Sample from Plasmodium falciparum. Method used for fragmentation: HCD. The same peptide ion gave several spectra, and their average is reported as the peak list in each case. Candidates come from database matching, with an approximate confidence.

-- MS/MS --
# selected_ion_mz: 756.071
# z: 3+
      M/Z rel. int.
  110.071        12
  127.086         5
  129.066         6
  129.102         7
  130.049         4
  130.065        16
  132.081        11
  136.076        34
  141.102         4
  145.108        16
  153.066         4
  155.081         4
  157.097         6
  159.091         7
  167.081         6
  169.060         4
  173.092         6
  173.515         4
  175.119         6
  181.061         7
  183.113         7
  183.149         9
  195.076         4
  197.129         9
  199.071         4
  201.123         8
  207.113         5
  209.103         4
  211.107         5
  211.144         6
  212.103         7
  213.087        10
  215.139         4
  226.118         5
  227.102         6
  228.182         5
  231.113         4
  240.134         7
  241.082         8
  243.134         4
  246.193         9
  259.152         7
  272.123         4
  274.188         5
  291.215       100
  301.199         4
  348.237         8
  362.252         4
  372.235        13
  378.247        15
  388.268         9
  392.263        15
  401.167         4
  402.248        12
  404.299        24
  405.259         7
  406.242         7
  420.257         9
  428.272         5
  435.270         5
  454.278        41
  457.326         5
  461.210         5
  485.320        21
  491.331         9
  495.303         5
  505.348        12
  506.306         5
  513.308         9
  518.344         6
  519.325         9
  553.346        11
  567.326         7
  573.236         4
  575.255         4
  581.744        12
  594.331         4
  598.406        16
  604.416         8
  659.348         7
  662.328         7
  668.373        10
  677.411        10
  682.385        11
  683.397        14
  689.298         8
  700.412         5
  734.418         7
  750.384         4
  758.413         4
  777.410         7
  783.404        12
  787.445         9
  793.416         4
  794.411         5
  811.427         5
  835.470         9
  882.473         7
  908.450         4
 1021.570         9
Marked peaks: 291.215 (y1 +K(itraq4)) | 454.278 (y2 +Y) | 553.346 (y3 +V) | 700.412 (y4 +F) | 787.445 (y5 +S) | 259.152 (b1 +(itraq4)-N) | 372.235 (b2 +I) | 485.320 (b3 +I) | 598.406 (b4 +I) | 274.188 (y1-NH3) | 457.326 (a3) | 136.076 (imm Y) | 145.108 (whole tag)
Hits: {"(itraq4)-NIIIGQEQFYESFVYK(itraq4)": "99%"}
Mods: an iTRAQ 4-plex tag on the N-terminus and an iTRAQ 4-plex tag on K16
Intensity explained: 31%
Order not fixed by the main ion series: G5-E11